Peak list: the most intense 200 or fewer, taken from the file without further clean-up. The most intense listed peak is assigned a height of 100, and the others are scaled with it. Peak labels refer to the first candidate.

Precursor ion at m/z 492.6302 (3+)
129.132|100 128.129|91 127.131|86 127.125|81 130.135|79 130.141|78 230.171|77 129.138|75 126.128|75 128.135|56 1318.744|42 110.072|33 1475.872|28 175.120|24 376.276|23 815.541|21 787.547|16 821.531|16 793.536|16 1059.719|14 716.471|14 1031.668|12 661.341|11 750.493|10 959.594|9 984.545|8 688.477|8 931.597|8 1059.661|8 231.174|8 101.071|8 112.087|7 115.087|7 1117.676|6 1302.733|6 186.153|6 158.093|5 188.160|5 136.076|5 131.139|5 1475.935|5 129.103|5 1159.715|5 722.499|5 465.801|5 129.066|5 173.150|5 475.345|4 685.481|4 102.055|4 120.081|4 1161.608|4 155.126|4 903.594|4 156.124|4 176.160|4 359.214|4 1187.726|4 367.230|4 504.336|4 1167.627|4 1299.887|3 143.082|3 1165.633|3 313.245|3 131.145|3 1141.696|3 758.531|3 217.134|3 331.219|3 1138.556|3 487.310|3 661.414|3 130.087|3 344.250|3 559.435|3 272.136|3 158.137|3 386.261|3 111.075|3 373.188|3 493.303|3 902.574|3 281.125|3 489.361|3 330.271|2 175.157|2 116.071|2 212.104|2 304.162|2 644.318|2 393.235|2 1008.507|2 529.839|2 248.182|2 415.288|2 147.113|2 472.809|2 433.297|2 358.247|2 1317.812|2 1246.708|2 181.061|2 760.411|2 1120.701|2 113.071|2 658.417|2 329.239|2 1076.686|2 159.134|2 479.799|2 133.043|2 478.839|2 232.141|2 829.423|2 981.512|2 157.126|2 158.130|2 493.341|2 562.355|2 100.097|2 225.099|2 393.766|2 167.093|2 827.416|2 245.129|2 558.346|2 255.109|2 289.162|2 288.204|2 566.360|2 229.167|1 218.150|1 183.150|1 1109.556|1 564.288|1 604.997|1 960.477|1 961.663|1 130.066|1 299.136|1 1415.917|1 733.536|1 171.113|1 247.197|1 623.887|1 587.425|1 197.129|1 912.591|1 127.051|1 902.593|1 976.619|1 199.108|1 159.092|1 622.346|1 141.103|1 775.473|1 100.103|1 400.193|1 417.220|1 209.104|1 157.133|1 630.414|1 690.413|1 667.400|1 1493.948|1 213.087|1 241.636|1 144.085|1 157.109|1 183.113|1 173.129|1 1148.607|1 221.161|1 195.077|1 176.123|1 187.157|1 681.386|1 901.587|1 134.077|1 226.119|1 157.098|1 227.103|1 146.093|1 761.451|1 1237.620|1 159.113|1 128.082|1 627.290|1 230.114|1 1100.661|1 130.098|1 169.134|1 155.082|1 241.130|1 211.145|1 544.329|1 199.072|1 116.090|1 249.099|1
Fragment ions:
175.120	y1
289.162	y2
417.220	y3
564.288	y4
661.341	y5
760.411	y6
1117.676	y7
359.214	b1
716.471	b2
815.541	b3
912.591	b4
1059.661	b5
1187.726	b6
157.109	y1-18
158.093	y1-17
272.136	y2-17
400.193	y3-17
644.318	y5-17
331.219	a1
688.477	a2
787.547	a3
1031.668	a5
1475.872	parent
373.188	int. PFQ
101.071	Q immonium
102.055	E immonium
112.087	R-17 immonium
120.081	F immonium
230.171	tag ion
126.128	reporter
127.125	reporter
127.131	reporter
128.129	reporter
128.135	reporter
129.132	reporter
129.138	reporter
130.135	reporter
130.141	reporter
131.139	reporter
131.145	reporter
176.123	y1 iso1
231.174	tag ion iso1
Possible sequences:
1. (tmt)-EK(tmt)VPFQNR (prob. 99%)
Theoretical neutral mass: 1474.8662 Da
Precursor mass error: +1.7 ppm
Matched intensity: 67%
Species: Homo sapiens
Neutral mass: 1474.869 Da
Residues the ladder does not order: none

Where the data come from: The sample was sourced from Homo sapiens. Proteins were subjected to digestion with trypsin. Instrument of acquisition: Q Exactive HF-X. The peak lists were processed by MaxQuant, which moves fragments of known charge to their 1+ m/z.